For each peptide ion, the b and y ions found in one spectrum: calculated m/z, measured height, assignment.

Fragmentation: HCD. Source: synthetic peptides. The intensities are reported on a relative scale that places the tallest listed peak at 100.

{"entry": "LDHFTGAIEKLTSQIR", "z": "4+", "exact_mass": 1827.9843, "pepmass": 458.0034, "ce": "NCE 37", "masses": [175.119,288.203,366.177,416.262,423.264,487.785,503.294,513.246,544.327,604.341,608.356,614.293,671.315,717.425,732.414,742.352,845.520,974.563], "heights": [31,22,34,13,11,7,48,7,3,100,3,4,12,91,3,19,32,20], "assignment": ["y1","y2","b3","y3","y7++","y8++","y4","b4","y9++","y5","y11++","b5","b6","y6","y13++","b7","y7","y8"]}

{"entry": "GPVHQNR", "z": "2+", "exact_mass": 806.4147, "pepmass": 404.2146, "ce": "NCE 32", "masses": [155.081,175.119,254.150,277.643,289.162,327.178,375.704,391.209,417.220,554.279,653.348], "heights": [53,30,1,40,12,6,8,3,42,100,44], "assignment": ["b2","y1","b3","y4++","y2","y5++","y6++","b4","y3","y4","y5"]}

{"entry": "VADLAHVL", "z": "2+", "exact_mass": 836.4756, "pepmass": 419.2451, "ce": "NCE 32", "masses": [132.102,171.113,231.170,286.140,304.164,368.229,399.224,439.266,470.261,552.350,607.320,667.377,738.414], "heights": [6,80,9,28,4,100,2,36,3,22,84,52,58], "assignment": ["y1","b2","y2","b3","b6++","y3","b4","y4","b5","y5","b6","y6","y7"]}

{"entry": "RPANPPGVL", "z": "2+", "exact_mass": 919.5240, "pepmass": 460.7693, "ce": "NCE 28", "masses": [132.102,231.170,268.651,317.177,325.198,345.688,385.245,395.222,439.241,482.297,536.294,690.368,789.437], "heights": [43,7,11,7,3,18,7,23,69,28,8,100,84], "assignment": ["y1","y2","b5++","b6++","b3","b7++","y4","b8++","b4","y5","b5","b7","b8"]}

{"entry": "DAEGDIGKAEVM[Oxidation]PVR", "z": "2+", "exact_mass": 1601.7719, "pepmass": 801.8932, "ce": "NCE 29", "masses": [175.119,187.071,316.114,371.240,373.135,473.263,488.162,501.774,518.276,558.316,601.246,615.829,617.344,644.340,658.268,708.861,744.380,746.387,817.424,857.400,945.519,986.443,1002.540,1085.511,1115.624,1232.546,1287.673], "heights": [17,19,24,24,13,3,66,13,10,37,21,9,15,51,8,28,46,25,81,13,22,9,100,8,21,8,10], "assignment": ["y1","b2","b3","y3","b4","y8++","b5","y9++","y4","y10++","b6","y11++","y5","y12++","b7","y13++","y14++","y6","y7","b9","y8","b10","y9","b11","y10","b12","y12"]}

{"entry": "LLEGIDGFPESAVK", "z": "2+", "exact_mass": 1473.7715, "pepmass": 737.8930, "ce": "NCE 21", "masses": [147.113,227.175,246.181,317.218,356.218,404.250,413.239,526.324,533.293,560.288,624.809,630.346,641.350,681.351,698.372,777.414,834.436,845.440,949.463,1062.547,1071.536,1119.568,1158.568,1229.605,1248.611,1328.673], "heights": [10,51,6,4,25,7,29,35,2,2,63,75,22,16,4,12,42,21,100,13,2,46,1,3,39,5], "assignment": ["y1","b2","y2","y3","b3","y4","b4","b5","y5","y11++","y12++","y6","b6","y13++","b7","y7","y8","b8","y9","y10","b10","y11","b11","b12","y12","b13"]}

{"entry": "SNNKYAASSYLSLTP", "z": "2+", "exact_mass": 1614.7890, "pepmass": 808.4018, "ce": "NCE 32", "masses": [116.071,202.082,217.118,316.125,375.182,418.698,462.215,543.746,600.288,607.283,643.804,678.321,700.346,749.358,750.870,836.390,923.422,1086.485,1199.569,1286.601,1399.685,1500.733], "heights": [81,21,100,11,4,2,8,12,8,26,17,30,2,26,14,16,36,38,12,12,3,2], "assignment": ["y1","b2","y2","b3","b7++","b8++","b9++","b10++","b11++","b5","b12++","b6","b13++","b7","b14++","b8","b9","b10","b11","b12","b13","b14"]}

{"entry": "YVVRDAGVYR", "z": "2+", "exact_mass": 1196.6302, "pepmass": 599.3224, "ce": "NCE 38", "masses": [175.119,263.139,338.182,418.722,468.257,494.272,517.791,518.309,565.309,633.336,680.336,704.373,761.394,860.462,1023.526], "heights": [100,42,6,5,9,12,3,11,68,29,36,3,35,30,9], "assignment": ["y1","b2","y2","y7++","y8++","y4","y9++","b4","y5","b5","y6","b6","b7","b8","b9"]}

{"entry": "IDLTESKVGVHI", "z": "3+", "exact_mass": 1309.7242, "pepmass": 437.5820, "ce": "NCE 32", "masses": [132.102,229.118,269.161,368.229,370.227,425.251,434.748,485.272,524.319,541.814,590.322,599.327,652.414,739.446,868.489,969.536], "heights": [98,77,100,7,9,44,8,57,41,21,16,20,18,67,39,50], "assignment": ["y1","b2","y2","y3","y7++","y4","y8++","y9++","y5","y10++","b11++","y11++","y6","y7","y8","y9"]}

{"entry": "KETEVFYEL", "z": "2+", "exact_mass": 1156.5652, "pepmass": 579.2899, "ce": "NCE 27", "masses": [132.102,258.145,261.145,359.193,367.690,424.208,449.221,488.235,571.276,587.304,734.372,799.387,897.435,1026.478], "heights": [52,3,15,3,4,10,4,7,4,42,100,4,78,67], "assignment": ["y1","b2","y2","b3","b6++","y3","b7++","b4","y4","b5","b6","y6","b7","b8"]}